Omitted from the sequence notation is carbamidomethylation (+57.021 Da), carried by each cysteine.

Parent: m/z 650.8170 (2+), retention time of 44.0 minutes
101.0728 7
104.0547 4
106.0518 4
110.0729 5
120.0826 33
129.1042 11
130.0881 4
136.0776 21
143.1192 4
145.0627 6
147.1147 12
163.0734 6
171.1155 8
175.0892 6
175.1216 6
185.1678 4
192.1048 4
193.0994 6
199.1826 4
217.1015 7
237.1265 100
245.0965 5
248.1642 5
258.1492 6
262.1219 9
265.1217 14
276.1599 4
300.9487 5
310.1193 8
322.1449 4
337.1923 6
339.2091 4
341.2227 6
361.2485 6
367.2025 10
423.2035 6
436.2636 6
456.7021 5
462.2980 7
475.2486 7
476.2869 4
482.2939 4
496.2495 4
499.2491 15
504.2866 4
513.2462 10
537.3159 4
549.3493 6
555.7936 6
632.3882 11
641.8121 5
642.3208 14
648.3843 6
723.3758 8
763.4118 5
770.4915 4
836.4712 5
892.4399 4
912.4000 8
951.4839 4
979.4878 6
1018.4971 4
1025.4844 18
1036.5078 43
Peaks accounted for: 237.13 -> a2, 1036.51 -> y9, 136.08 -> immonium Y, 265.12 -> b2, 147.11 -> y1, 129.10 -> y1-H2O, 462.30 -> y4, 979.49 -> y8, 648.38 -> y5, 361.25 -> y3, 145.06 -> internal GS, 763.41 -> y6, 248.16 -> y2, 641.81 -> parent-H2O++, 130.09 -> y1-NH3, 322.14 -> b3, 1018.50 -> y9-H2O
Putative IDs:
1. TYGSEDWTLTK [near certain, 99%]
Elemental formula: C58H85N13O21
Intensity explained: 44%
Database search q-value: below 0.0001
Species: Carnobacterium divergens
Precursor neutral mass: 1299.619 Da

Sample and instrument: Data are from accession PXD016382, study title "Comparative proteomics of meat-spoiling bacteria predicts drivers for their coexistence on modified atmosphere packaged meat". Conditions of this sample: material: bacterial cells; medium: meat simulation medium; time: exponential growth phase. The peptides result from digestion with trypsin. The mass spectrometer used was Q Exactive HF-X, with HCD as the fragmentation method.